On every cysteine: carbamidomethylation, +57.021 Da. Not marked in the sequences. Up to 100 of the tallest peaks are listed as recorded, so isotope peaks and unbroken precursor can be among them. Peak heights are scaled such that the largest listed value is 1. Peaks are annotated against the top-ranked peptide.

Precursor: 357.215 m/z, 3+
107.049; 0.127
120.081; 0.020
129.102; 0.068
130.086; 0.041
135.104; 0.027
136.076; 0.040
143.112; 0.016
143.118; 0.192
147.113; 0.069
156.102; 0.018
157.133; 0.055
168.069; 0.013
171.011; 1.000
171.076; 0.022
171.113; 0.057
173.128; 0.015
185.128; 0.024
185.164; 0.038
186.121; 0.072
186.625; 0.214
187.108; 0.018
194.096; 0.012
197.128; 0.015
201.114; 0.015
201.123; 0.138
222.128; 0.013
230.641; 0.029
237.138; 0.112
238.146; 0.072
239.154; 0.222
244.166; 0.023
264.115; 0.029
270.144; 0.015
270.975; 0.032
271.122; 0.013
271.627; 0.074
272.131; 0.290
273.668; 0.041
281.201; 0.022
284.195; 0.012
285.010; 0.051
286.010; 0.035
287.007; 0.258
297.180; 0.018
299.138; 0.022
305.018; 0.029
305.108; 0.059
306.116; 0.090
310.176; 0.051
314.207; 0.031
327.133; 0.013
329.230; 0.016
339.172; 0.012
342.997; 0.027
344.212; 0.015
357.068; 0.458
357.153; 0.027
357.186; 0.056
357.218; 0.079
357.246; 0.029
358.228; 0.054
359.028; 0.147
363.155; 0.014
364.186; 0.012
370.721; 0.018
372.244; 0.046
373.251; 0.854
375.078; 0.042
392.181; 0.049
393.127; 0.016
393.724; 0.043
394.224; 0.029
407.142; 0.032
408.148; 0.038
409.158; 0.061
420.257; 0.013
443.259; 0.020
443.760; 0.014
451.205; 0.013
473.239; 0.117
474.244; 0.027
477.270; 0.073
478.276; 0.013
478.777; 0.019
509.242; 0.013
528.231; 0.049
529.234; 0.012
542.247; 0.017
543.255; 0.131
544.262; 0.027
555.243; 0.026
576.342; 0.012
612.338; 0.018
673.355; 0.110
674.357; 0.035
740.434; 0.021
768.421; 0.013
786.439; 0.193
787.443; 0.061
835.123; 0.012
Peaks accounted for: y1-H2O (129.102); y1-NH3 (130.086); imm. Y (136.076); y1 (147.113); a2 (157.133); b2 (185.128); b3 (284.195); y2 (310.176); precursor^3 (357.218); y5^2 (393.724); y5^2 isotope (394.224); y6^2 (443.259); y6^2 isotope (443.760); y3 (473.239); y3 isotope (474.244); y7^2 (478.777); y4 (673.355); y4 isotope (674.357); y5 (786.439); y5 isotope (787.443)
Peptide call: LAVLK[+72.0211]YYK
Reliability: 0.40

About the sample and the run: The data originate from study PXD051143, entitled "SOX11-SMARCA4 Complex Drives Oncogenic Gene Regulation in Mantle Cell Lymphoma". The sample material stems from Homo sapiens. Sample details: strain: JVM2; material: nuclear protein extract; genotype: BioID2 only (control); treatment: doxycycline 0.1 ug/mL and biotin 50 uM; time: 24 h; extract: streptavidin pull-down of biotinylated proteins. The digestion used trypsin. Fragmentation by HCD; spectra measured on Orbitrap Fusion Lumos.